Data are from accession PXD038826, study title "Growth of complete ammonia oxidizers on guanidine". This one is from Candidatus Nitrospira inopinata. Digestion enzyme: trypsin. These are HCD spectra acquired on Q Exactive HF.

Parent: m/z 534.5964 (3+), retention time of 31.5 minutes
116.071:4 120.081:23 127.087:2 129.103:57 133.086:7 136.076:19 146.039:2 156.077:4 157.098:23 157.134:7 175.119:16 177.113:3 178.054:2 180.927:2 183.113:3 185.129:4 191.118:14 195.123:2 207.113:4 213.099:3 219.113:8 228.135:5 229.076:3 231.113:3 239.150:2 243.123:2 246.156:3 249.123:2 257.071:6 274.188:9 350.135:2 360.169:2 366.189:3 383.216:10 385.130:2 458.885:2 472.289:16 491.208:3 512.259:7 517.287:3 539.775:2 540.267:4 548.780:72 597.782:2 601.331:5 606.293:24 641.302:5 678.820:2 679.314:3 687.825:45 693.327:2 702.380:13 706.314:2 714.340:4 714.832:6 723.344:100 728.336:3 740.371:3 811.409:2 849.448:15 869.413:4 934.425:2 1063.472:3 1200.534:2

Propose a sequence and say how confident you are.
[+43.0058]-IAYDAREVEEHAR
Match probability: 0.85
Other candidates: none

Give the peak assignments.
175.119: y1 | 246.156: y2 | 383.216: y3 | 512.259: y4 | 641.302: y5 | 740.371: y6 | 869.413: y7 | 548.780: y9++ | 606.293: y10++ | 687.825: y11++ | 458.885: y11+++ | 723.344: y12++ | 157.098: b1 | 228.135: b2 | 678.820: b11++ | 366.189: y3-NH3 | 539.775: y9-H2O++ | 540.267: y9-NH3++ | 597.782: y10-NH3++ | 679.314: y11-NH3++ | 714.832: y12-NH3++ | 129.103: a1 | 350.135: internal-AYD | 136.076: immonium Y